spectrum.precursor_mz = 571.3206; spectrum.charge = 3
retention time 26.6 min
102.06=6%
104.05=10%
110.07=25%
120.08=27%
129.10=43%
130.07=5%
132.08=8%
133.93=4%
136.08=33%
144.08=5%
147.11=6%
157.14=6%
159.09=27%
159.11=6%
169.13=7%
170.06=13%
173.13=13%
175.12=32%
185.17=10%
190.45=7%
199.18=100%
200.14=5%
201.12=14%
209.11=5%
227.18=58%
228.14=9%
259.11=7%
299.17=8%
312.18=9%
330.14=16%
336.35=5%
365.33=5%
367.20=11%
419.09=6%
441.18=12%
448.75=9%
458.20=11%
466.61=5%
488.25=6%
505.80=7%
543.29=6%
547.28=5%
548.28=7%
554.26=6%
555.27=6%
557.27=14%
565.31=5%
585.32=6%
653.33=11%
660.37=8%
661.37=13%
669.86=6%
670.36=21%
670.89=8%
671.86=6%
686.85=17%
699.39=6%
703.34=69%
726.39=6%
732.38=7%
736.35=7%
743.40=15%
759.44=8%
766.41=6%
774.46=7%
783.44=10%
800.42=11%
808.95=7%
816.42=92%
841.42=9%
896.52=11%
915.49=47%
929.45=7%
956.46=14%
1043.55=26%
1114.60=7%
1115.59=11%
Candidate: LLISGNAQVIMPYHR
Chance of being right: 0.99
Could also be: none
Formula: C77H126N22O20S
Monoisotopic mass: 1710.9239 Da
Source protein: Adenylosuccinate synthetase (purA, A0A8S0WE23)
Position in protein: 96-110
Species: Acididesulfobacillus acetoxydans
Stretches of unproven order: S4-N6, M11-Y13
Matched peaks: 175.12: y1 +R, 312.18: y2 +H, 703.34: y5 +MPY, 816.42: y6 +I, 915.49: y7 +V, 1043.55: y8 +Q, 1114.60: y9 +A, 686.85: y12(2+) +SGN, 743.40: y13(2+) +I, 227.18: b2 +LL, 896.52: b9, 555.27: y4-17, 199.18: a2, 565.31: precursor-18(3+), 173.13: int(IS-28), 200.14: int(QV-28), 201.12: int(IS), 228.14: int(QV), 259.11: int(SGN), 299.17: int(AQV), 330.14: int(SGNA), 104.05: imm M, 110.07: imm H, 136.08: imm Y

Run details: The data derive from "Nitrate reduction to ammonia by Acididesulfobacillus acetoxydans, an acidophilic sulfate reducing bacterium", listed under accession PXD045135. This sample is of Acididesulfobacillus acetoxydans origin. Sample details: strain: DSM 29876; material: cells; medium: anoxic basal medium with glycerol and yeast extract; time: mid-exponential phase; treatment: nitrate as electron acceptor (20 mM nitrate). The protease used was trypsin. Spectra were acquired by HCD fragmentation; the instrument was Orbitrap Exploris 480.